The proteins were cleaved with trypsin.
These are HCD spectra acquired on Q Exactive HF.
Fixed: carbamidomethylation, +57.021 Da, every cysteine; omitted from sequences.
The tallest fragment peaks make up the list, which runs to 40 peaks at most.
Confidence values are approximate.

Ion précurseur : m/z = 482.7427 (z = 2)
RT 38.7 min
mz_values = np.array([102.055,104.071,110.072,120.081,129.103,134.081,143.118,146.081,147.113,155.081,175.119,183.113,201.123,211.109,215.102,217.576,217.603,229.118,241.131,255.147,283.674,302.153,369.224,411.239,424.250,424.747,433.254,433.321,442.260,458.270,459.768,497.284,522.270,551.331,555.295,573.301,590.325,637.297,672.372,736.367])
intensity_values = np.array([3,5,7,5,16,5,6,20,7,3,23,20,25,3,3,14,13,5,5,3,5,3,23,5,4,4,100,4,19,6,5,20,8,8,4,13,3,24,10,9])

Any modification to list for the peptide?
Yes; oxidation on M6.

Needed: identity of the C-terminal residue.
The residue is arginine (R).

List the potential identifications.
EVVDTM[Oxidation]VR
Assignment confidence: 0.99

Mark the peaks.
102.055: a1, 175.119: y1, 201.123: a2, 211.109: b2-H2O, 229.118: b2, 458.270: y4-CH4SO, 522.270: y4, 573.301: y5-CH4SO, 637.297: y5, 672.372: y6-CH4SO, 736.367: y6

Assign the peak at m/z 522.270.
The peak at m/z 522.270 is assigned to y4, which represents the last 4 residues (TMVR), charge 1+.